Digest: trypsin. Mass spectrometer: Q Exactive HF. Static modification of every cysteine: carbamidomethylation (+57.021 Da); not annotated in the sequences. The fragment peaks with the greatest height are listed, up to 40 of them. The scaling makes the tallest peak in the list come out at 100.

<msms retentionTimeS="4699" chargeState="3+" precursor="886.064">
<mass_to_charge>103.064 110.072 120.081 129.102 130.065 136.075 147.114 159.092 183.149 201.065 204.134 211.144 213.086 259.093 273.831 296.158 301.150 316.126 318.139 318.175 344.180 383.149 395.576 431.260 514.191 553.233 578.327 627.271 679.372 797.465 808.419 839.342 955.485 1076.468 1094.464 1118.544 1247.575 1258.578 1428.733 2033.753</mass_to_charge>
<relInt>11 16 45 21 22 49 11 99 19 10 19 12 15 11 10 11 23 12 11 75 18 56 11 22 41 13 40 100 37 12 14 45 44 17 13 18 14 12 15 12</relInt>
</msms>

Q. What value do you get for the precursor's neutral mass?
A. 2655.170 Da = 3 × (m/z − 1.00728).

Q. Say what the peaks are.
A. 147.114 = y1 +K | 204.134 = y2 +G | 318.175 = y3 +N | 431.260 = y4 +I | 578.327 = y5 +F | 679.372 = y6 +T | 808.419 = y7 +E | 955.485 = y8 +F | 1118.544 = y9 +Y | 1247.575 = y10 +E | 383.149 = b3 +MNH | 514.191 = b4 +M | 627.271 = b5 +L | 839.342 = b7 +PD | 1094.464 = b10 +PGT | 129.102 = y1-H2O | 301.150 = y3-NH3 | 1076.468 = b10-H2O | 183.149 = int. LP-CO | 211.144 = int. LP | 213.086 = int. PD | 259.093 = int. EE | 316.126 = int. WE | 110.072 = H immonium | 120.081 = F immonium | 136.075 = Y immonium | 159.092 = W immonium

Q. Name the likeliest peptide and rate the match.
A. MNHMLPDPGTWEEYFETFINGK
Conf.: 0.99

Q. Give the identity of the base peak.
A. Ion b5 is the peak at m/z 627.271: the first 5 residues (MNHML), charge 1+.

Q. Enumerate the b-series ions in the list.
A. b3, b4, b5, b7 and b10.